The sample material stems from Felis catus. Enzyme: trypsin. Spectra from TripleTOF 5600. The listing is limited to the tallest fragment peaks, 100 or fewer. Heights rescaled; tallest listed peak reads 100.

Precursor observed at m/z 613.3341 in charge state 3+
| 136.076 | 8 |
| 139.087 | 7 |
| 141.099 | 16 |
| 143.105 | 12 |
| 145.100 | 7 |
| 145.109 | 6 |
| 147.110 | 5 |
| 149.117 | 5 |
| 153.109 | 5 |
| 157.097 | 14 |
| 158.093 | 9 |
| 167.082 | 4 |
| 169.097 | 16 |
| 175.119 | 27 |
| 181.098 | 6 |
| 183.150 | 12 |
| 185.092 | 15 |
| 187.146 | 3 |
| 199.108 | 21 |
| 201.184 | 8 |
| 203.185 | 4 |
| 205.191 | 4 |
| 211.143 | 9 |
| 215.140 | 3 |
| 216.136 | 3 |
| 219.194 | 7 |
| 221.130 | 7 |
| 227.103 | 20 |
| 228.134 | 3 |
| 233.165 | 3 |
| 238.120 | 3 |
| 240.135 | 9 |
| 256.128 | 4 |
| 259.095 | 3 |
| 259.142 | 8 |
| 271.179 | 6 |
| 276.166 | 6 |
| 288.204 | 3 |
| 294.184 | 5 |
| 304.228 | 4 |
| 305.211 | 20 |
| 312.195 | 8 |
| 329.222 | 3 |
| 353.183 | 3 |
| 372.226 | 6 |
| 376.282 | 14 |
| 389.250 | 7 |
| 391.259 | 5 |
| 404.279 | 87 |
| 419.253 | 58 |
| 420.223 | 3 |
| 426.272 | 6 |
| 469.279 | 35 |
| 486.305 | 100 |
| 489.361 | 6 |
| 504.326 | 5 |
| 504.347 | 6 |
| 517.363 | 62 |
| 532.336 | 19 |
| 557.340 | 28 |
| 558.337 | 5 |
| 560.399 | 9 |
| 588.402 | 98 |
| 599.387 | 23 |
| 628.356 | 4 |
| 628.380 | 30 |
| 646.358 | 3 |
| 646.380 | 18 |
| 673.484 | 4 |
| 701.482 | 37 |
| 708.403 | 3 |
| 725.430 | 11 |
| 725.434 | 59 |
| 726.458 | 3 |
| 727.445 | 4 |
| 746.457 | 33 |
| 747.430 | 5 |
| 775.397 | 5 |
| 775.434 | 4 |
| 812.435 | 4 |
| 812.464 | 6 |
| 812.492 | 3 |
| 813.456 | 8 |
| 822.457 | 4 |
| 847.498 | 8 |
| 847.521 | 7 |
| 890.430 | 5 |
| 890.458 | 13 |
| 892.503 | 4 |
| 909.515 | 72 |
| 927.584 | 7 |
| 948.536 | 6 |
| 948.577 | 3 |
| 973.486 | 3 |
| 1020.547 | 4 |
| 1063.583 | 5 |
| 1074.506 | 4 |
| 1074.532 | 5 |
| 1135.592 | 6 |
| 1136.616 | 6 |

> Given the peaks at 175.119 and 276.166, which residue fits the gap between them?
gap=101.047; residue=threonine (T); residue mass=101.048

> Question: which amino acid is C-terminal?
R = arginine.

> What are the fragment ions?
mz,ion
158.093,y1-NH3
175.119,y1
259.142,y2-NH3
276.166,y2
305.211,intact tag
372.226,y3-NH3
389.250,y3
391.259,a1
419.253,b1
469.279,y4-NH3
486.305,y4
504.347,a2
532.336,b2
599.387,y5
628.380,b3-H2O
646.380,b3
746.457,y6
747.430,a4
775.434,b4
847.498,y7
890.458,b5
948.536,y8
973.486,b6-H2O
1063.583,y9
1074.532,b7-H2O

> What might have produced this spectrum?
[iTRAQ8plex]-NLNEDTTFLPLTR, 0.99

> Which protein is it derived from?
Thimet oligopeptidase (THOP1, A0ABI7YAK7), residues 180 to 192.

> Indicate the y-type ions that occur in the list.
y1, y2, y3, y4, y5, y6, y7, y8 and y9.